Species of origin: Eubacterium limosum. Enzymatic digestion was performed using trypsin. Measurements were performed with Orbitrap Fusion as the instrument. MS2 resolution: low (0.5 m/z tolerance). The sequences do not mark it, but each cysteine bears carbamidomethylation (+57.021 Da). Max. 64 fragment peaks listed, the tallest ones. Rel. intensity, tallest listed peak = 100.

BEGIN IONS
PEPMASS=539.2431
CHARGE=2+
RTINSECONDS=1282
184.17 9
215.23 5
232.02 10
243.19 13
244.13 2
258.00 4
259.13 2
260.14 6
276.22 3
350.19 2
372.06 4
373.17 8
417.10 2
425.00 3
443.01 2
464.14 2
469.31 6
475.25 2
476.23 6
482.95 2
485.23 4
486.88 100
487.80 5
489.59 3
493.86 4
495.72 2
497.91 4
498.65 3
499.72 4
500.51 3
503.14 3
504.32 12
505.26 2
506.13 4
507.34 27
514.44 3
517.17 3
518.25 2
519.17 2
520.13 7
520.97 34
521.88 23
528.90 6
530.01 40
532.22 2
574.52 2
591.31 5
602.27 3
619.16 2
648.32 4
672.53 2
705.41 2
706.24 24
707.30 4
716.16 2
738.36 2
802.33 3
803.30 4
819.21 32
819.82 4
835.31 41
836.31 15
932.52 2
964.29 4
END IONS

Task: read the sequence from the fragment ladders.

The precursor, m/z 539.2431 with charge state 2+, has neutral mass 1076.472 Da.

y series | from C-terminus | start H2O + H+ (19.018):
y2 276.22: +257.20 = a gap (could be A + W, or C(+57.02) + P, or E + K/Q, or R + T, in either order)
y3 373.17: +96.95 = P
y4 504.32: +131.15 = M
y5 619.16: +114.84 = D
y6 706.24: +87.08 = S
y7 835.31: +129.07 = E
y8 964.29: +128.98 = E
What is left from the last y ion to MH+: 113.19 = L/I

Starting from a proton (1.007), the b series reads from the N-terminus:
b2 243.19: +242.18 = a gap (could be E + L/I, or K/Q + N, in either order)
b3 372.06: +128.87 = E
b? 802.33: +430.27 = a gap, left open
Interval from the last b ion to the full peptide (MH+ less H2O): 257.14 = a gap (could be A + W, or C(+57.02) + P, or E + K/Q, or R + T, in either order)

The steps fix LEESDMP<257.20>, where a mass stands for residues that they leave open. L stands for leucine or isoleucine, which have the same mass.

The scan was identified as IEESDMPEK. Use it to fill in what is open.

EK accounts for the 257.20 gap (calc. 257.138).
Calculated mass 1076.470 Da; observed 1076.472 Da.

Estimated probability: 99%
Labelled peaks: [(276.22, "y2"), (373.17, "y3"), (504.32, "y4"), (619.16, "y5"), (706.24, "y6"), (835.31, "y7"), (964.29, "y8"), (243.19, "b2"), (372.06, "b3"), (802.33, "b7"), (602.27, "y5-17"), (530.01, "prec-18^2"), (505.26, "y4 13C"), (707.30, "y6 13C"), (836.31, "y7 13C")]